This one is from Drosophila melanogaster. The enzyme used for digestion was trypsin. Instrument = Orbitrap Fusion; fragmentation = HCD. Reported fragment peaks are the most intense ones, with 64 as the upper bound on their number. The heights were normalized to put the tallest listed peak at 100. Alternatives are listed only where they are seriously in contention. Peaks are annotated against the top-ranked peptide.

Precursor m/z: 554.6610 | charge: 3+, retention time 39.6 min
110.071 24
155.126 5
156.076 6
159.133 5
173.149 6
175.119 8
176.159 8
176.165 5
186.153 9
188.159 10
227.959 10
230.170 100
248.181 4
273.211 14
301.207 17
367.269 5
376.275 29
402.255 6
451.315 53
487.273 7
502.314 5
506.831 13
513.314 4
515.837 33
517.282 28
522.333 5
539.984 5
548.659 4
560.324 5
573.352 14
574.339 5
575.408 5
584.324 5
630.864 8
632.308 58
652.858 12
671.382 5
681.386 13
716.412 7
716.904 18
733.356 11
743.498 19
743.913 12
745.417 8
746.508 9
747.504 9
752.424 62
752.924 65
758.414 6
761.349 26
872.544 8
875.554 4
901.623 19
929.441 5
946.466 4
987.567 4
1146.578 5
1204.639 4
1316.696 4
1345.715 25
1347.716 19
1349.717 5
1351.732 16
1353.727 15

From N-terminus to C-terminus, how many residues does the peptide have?
It has 9 residues.

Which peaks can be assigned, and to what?
y1 (376.275); y2++ (367.269); y4 (901.623); y4++ (451.315); y5++ (515.837); y6++ (573.352); y7++ (630.864); y8++ (681.386); b1 (301.207); b2 (402.255); b3 (517.282); b4 (632.308); b5 (761.349); b7 (929.441); y5-H2O++ (506.831); a1 (273.211); a5 (733.356); parent-H2O+++ (548.659); intact tag (230.170)

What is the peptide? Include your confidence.
#1 [TMT6plex]-ATDDEPAK[TMT6plex]K[TMT6plex] (99%)